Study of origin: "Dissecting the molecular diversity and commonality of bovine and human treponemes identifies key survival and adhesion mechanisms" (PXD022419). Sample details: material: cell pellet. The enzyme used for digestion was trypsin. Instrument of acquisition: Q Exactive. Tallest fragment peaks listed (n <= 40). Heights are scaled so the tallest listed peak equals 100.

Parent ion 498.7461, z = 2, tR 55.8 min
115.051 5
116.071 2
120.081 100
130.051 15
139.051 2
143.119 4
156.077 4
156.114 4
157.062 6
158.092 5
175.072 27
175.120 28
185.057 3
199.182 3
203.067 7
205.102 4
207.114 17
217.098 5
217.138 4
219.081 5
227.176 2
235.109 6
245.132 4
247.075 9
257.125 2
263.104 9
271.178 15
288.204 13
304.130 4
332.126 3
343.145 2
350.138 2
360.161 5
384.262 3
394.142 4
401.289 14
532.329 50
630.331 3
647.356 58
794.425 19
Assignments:
- y1, 175.120
- y2, 288.204
- y3, 401.289
- y4, 532.329
- y5, 647.356
- y6, 794.425
- b2, 203.067
- b3, 350.138
- y1-NH3, 158.092
- y2-NH3, 271.178
- y3-NH3, 384.262
- y5-NH3, 630.331
- b2-H2O, 185.057
- b3-H2O, 332.126
- a2, 175.072
- internal II-CO, 199.182
- internal SF-CO, 207.114
- internal SF-H2O, 217.098
- internal MI-CO, 217.138
- internal DM-CO, 219.081
- internal II, 227.176
- internal SF, 235.109
- internal MI, 245.132
- internal DM, 247.075
- internal FD, 263.104
- internal DMI, 360.161
- internal FDM, 394.142
- imm F, 120.081
Ranked matches:
1) DSFDMIIR - 0.99
Elemental formula: C43H69N11O14S | Calculated mass: 995.4746 Da | Precursor error: +3.0 ppm | Matched intensity: 89% | Bonds covered: 6 of 7 | Protein match: WecB/TagA/CpsF family glycosyl transferase (HMPREF9195_00597, A0AA87NUQ0) | Precursor neutral mass: 995.478 Da